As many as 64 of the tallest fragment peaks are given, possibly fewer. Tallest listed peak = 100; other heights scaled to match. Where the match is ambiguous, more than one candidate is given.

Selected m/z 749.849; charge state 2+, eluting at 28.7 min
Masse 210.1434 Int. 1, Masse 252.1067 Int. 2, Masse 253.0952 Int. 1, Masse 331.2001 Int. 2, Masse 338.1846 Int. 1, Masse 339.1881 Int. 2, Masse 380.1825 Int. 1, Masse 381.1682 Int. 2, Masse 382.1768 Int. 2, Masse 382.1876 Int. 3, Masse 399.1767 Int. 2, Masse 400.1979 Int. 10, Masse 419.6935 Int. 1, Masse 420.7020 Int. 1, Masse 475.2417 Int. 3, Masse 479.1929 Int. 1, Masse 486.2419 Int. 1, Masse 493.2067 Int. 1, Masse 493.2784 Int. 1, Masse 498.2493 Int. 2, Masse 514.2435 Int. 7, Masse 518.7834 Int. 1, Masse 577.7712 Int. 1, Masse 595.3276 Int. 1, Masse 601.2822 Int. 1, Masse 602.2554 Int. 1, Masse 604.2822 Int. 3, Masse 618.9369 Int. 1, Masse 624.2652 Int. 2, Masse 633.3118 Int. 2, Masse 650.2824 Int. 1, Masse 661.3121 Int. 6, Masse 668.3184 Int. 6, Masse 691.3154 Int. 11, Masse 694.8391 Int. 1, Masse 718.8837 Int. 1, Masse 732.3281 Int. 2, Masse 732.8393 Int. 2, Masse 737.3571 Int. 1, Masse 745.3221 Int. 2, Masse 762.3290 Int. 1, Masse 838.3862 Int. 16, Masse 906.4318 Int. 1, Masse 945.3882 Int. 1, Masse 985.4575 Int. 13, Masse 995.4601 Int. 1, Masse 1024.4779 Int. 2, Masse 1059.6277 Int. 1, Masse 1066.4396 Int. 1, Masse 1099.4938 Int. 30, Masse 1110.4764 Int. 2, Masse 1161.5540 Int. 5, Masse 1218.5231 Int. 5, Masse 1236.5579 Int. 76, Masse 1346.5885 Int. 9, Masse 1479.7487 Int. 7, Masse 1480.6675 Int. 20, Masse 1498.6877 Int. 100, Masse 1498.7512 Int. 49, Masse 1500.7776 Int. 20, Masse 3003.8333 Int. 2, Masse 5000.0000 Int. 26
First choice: YVHNFFSEHYR
P(correct): 99%
Mods: none
Elemental formula: C71H91N19O18
Matched intensity: 61%
Bonds covered: 9 of 10
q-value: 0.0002
Observed mass: 1497.683 Da
Stretches of unproven order: Y10-R11
Peak assignments: y2 at 338.1846, int. FFS at 382.1768, b3-H2O at 382.1876, int. HNF at 399.1767, b3 at 400.1979, y6²⁺ at 419.6935, y3 at 475.2417, int. VHNF at 498.2493, b4 at 514.2435, y4 at 604.2822, a5 at 633.3118, b5 at 661.3121, y10²⁺ at 668.3184, y5 at 691.3154, y6 at 838.3862, y7 at 985.4575, y8 at 1099.4938, y9 at 1236.5579, parent at 1498.6877

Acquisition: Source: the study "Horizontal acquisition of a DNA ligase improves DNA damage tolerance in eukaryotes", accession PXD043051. The biological source of the sample is Adineta vaga. Conditions of this sample: material: whole animal soluble protein extract. The digestion used trypsin. MS used: timsTOF Pro.